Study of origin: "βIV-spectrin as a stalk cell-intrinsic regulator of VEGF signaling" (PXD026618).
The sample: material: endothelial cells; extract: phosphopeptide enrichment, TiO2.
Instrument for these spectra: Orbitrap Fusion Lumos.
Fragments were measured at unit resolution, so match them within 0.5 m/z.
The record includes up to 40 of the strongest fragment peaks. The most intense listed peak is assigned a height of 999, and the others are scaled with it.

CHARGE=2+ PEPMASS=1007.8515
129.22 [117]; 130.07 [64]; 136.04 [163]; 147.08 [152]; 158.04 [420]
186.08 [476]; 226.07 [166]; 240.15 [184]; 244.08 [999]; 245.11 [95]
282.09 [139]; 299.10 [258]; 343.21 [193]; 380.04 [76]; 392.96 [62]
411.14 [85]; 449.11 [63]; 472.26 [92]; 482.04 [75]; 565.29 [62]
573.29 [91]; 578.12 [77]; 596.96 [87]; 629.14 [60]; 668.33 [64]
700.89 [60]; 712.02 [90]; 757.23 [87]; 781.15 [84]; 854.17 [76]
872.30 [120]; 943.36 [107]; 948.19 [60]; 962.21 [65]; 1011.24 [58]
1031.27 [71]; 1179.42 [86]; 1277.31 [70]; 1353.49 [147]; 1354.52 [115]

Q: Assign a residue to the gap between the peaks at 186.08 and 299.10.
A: The spacing comes out at 113.02. That corresponds to leucine or isoleucine (L/I), residue mass 113.08.

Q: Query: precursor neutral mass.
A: Multiplying (m/z − 1.00728) by 2 gives a neutral mass of 2013.688 Da.

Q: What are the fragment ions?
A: 129.22: y1-H2O; 147.08: y1; 158.04: a2; 186.08: b2; 226.07: y2-H2O; 244.08: y2; 282.09: b3-NH3; 299.10: b3; 343.21: y3; 472.26: y4; 573.29: y5; 757.23: y7-H3PO4; 872.30: y8-H3PO4; 943.36: y9-H3PO4

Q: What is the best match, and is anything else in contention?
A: NAIPS(ph)DS(ph)EADS(ph)DTEVPK [90%]; alternatively NAIPS(ph)DS(ph)EADSDT(ph)EVPK [5%]
The site of the modification is ambiguous.

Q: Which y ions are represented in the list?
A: y1, y2, y3, y4 and y5.

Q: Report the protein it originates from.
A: RNA polymerase-associated protein LEO1 (Leo1, Q5XJE5), residues 291 to 307.

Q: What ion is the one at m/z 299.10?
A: The m/z 299.10 peak is b3, meaning the first 3 residues (NAI), charge 1+.

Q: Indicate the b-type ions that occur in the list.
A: b2 and b3.